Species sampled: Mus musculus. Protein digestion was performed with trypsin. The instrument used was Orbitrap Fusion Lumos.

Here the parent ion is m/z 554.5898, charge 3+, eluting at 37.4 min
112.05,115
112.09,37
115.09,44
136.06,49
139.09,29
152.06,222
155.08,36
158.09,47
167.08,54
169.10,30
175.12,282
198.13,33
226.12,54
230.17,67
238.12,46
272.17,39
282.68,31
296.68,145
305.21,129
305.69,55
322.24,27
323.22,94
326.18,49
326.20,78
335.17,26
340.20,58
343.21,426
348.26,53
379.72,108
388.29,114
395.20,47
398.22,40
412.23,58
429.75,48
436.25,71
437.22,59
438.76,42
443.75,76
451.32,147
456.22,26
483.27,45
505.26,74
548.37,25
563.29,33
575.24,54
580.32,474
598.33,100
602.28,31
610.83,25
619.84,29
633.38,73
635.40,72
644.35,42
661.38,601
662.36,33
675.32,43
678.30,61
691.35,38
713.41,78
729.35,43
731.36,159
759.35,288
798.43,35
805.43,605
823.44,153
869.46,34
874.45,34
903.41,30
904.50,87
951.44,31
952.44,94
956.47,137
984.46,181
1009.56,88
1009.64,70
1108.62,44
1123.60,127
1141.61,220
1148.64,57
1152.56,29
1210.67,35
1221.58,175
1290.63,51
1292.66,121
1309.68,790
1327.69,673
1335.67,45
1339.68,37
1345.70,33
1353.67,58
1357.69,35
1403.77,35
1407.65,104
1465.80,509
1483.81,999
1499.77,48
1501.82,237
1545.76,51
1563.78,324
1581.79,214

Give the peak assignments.
175.12 y(1)
343.21 y(3)
678.30 y(6)
903.41 y(8)
436.25 b(1)
296.68 b(2)++
759.35 b(3)
984.46 b(5)
1152.56 b(7)
158.09 y(1)-NH3
326.18 y(3)-NH3
412.23 y(4)-H3PO4
483.27 y(5)-H3PO4
580.32 y(6)-H3PO4
805.43 y(8)-H3PO4
661.38 b(3)-H3PO4
379.72 b(4)-H3PO4++
443.75 b(5)-H3PO4++
1221.58 b(8)-H3PO4
731.36 a(3)
956.47 a(5)
112.09 imm(R-NH3)
305.21 tag ion

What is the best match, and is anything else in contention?
[TMTpro]-MRS[Phospho]PQPAS[Phospho]PAR
Estimated confidence: almost certain
Other candidates: -

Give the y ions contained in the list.
y1, y3, y6 and y8.

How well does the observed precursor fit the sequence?
The theoretical value, m/z 554.5900, yields a relative error of -0.4 ppm.

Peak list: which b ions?
b1, b2, b3, b5 and b7.

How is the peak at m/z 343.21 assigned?
m/z 343.21 = y(3); the last 3 residues (PAR), charge 1+.